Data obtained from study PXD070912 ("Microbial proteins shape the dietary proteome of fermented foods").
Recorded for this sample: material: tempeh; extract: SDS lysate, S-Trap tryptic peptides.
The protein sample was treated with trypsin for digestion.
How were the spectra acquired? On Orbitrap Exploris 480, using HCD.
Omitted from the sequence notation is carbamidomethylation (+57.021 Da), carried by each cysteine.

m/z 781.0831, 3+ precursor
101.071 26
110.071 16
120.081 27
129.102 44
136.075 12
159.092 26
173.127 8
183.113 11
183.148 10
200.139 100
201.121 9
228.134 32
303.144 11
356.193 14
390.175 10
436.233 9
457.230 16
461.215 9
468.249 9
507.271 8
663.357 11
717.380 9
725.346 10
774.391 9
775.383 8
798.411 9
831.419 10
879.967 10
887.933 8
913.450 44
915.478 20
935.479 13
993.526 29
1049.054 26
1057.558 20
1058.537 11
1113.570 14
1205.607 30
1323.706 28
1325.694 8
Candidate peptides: {"NIQGVAGLGHAPISLPNQLASHF": "90%"}
Molecular formula: C105H165N31O30
Monoisotopic mass: 2340.2339 Da
Precursor mass error: -2.7 ppm
Intensity explained: 65%
Backbone bonds with an ion: 10 of 22
Cleavage: one end was not made by the enzyme
Residues whose order the peaks leave open: N1-I2, G4-V5, G7-A11, P12-I13, S14-L15, P16-L19, H22-F23
Fragment assignments:
200.139	a2
913.450	y8
228.134	b2
993.526	y20^2
1323.706	y12
120.081	imm. F
1049.054	y21-NH3^2
101.071	imm. Q
1057.558	y21^2
915.478	y18^2
457.230	y8^2
110.071	imm. H
356.193	b3
1113.570	y10
183.113	internal IS-H2O
303.144	y2
879.967	y17^2
390.175	y3
461.215	y4
201.121	internal IS
173.127	internal IS-CO